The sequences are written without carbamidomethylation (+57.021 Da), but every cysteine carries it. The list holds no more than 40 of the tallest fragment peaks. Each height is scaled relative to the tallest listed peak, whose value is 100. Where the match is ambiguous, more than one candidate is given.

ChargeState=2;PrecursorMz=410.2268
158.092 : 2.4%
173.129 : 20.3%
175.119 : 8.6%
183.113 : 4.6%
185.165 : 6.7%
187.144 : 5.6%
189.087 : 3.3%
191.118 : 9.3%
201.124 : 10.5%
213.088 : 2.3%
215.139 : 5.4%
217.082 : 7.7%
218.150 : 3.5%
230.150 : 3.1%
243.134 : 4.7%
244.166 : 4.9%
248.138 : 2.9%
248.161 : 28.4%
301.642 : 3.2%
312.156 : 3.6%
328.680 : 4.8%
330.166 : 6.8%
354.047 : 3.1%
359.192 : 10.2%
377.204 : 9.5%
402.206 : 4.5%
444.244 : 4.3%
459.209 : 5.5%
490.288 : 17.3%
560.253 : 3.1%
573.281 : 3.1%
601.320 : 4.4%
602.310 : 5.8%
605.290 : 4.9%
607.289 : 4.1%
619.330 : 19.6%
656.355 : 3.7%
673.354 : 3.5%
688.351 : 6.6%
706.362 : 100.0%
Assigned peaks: {"248.161": "y2 +TK", "377.204": "y3 +E", "490.288": "y4 +I", "619.330": "y5 +E", "706.362": "y6 +S", "201.124": "b2 +IS", "330.166": "b3 +E", "230.150": "y2-H2O", "359.192": "y3-H2O", "601.320": "y5-H2O", "602.310": "y5-NH3", "688.351": "y6-H2O", "183.113": "b2-H2O", "312.156": "b3-H2O", "173.129": "a2", "189.087": "internal-SE-CO", "215.139": "internal-EI-CO", "217.082": "internal-SE", "243.134": "internal-EI", "459.209": "internal-SEIE"}
Possible sequences:
1. ISEIETK	99%
Precursor error: +0.6 ppm | Explained intensity: 76% | Bond coverage: 5 of 6 | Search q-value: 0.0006 | Protein: HupH hydrogenase expression protein C-terminal domain-containing protein (aq_669, O66900) | Location: 117-123 | Observed mass: 818.439 Da | Stretches of unproven order: T6-K7

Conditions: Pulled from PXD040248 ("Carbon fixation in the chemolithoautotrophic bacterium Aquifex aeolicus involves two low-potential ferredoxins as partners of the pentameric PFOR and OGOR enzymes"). The specimen is from Aquifex aeolicus. Sample conditions: strain: VF5; material: cells; medium: SME mineral medium with thiosulfate under H2/CO2; time: late exponential phase; extract: total protein extract (5% SDS), S-Trap digestion. For digestion, trypsin was used. Instrument and fragmentation method: Q Exactive, HCD.